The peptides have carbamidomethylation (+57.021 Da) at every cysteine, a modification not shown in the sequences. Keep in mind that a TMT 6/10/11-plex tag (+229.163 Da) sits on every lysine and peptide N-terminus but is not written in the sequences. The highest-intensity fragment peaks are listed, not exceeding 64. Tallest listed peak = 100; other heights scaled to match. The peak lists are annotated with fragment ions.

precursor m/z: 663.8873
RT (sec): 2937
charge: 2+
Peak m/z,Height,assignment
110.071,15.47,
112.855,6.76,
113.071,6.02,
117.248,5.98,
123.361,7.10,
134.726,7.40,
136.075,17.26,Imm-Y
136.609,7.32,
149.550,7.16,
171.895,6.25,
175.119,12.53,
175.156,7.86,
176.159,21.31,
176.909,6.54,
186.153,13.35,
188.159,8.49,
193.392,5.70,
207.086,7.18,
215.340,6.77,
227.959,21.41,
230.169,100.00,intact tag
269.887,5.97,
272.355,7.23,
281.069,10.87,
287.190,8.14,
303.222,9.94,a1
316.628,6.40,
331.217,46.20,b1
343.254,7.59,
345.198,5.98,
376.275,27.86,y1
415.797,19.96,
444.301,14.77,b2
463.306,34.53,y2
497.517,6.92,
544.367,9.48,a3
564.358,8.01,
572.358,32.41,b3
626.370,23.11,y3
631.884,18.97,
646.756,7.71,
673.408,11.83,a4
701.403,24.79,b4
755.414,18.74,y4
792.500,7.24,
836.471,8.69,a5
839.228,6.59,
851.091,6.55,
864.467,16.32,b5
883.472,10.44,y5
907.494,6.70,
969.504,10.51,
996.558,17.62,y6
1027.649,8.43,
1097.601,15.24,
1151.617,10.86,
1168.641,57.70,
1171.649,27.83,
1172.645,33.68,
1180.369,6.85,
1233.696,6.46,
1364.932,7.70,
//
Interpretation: TLQEYSK, secure, 99%
Mods: only the fixed ones | Calculated monoisotopic mass: 1325.7597 Da | Mass error: +0.3 ppm | Bonds covered: 6 of 6 | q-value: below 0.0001 | Organism: Drosophila melanogaster | Precursor neutral mass: 1325.760 Da

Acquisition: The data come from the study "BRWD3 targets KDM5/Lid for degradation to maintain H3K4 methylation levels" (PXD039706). Source species: Drosophila melanogaster. Sample details: material: embryos; time: 18-24 h after egg laying; extract: anti-HA immunoprecipitation; mixed conditions: BRWD3-HA IP and Oregon-R control IP, 3 replicates each. Digested with trypsin. Measured on Orbitrap Fusion (HCD).